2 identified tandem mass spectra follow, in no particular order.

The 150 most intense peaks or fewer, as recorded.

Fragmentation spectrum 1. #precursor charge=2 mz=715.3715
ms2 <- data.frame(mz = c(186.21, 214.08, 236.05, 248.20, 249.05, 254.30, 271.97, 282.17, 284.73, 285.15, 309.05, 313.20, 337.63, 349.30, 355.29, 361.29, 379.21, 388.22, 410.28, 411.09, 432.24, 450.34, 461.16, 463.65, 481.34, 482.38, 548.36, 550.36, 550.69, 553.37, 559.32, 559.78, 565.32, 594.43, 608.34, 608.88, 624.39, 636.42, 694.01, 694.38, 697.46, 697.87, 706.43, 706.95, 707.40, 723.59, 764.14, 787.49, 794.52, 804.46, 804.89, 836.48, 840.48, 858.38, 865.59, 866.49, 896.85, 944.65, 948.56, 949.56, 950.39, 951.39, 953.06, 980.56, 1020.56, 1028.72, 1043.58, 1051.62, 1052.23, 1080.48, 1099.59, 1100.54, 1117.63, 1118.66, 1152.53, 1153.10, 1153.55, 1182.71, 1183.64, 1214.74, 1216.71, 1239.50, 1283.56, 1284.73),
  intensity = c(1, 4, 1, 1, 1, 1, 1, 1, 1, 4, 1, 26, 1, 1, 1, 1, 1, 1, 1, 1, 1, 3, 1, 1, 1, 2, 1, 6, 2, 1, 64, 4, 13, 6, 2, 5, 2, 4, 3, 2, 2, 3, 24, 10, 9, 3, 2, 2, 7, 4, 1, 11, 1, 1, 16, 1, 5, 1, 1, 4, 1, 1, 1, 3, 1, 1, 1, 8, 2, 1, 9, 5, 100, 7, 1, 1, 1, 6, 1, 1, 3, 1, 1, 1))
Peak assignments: 450.34 y4 | 565.32 y5 | 636.42 y6 | 707.40 y7 | 836.48 y8 | 949.56 y9 | 1117.63 y11 | 559.32 y11^2 | 1216.71 y12 | 608.88 y12^2 | 214.08 b2 | 313.20 b3 | 594.43 b6 | 723.59 b7 | 794.52 b8 | 865.59 b9 | 980.56 b10 | 1051.62 b11 | 1182.71 b12 | 1099.59 y11-H2O | 550.36 y11-H2O^2 | 285.15 a3 | 706.43 parent-H2O^2 | 866.49 b9 isotope | 950.39 y9 isotope | 1118.66 y11 isotope | 1183.64 b12 isotope
Proposed sequence: [+43.0058]-GLVPAIEAADAMTK 0.90

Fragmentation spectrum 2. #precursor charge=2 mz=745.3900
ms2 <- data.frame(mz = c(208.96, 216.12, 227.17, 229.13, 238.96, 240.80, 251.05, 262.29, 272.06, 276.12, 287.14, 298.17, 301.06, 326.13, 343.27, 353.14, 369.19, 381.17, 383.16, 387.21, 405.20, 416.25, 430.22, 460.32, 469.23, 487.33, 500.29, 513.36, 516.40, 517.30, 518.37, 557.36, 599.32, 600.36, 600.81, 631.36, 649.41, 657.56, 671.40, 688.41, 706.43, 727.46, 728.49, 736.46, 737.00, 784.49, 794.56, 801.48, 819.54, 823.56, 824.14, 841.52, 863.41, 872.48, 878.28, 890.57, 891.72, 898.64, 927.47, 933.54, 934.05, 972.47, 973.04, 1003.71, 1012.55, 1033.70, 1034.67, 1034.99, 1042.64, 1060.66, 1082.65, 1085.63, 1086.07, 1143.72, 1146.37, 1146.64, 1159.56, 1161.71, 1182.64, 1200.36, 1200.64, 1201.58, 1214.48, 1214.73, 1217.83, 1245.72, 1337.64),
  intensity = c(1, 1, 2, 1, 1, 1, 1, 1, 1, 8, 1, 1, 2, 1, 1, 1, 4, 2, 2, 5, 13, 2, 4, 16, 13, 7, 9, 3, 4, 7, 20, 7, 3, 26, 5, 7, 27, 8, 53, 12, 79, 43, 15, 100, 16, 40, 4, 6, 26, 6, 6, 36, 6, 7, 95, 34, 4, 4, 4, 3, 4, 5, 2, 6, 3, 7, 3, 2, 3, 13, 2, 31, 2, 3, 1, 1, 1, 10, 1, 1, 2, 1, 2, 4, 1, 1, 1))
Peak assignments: 276.12 y2 | 405.20 y3 | 518.37 y4 | 649.41 y5 | 706.43 y6 | 819.54 y7 | 890.57 y8 | 1003.71 y9 | 1060.66 y10 | 1161.71 y11 | 430.22 b4 | 487.33 b5 | 600.36 b6 | 671.40 b7 | 784.49 b8 | 841.52 b9 | 972.47 b10 | 1085.63 b11 | 1214.73 b12 | 387.21 y3-H2O | 500.29 y4-H2O | 631.36 y5-H2O | 801.48 y7-H2O | 872.48 y8-H2O | 1042.64 y10-H2O | 1143.72 y11-H2O | 469.23 b5-H2O | 823.56 b9-H2O | 688.41 y6-H2O or y13^2 | 736.46 parent-H2O^2 | 891.72 y8 isotope
Proposed sequence: [+43.0058]-ADVTGIALGMIETR 0.90

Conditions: Protease for the digest: trypsin. Note that the instrument was LTQ Orbitrap Elite. Fragment m/z values are accurate only to about 0.5.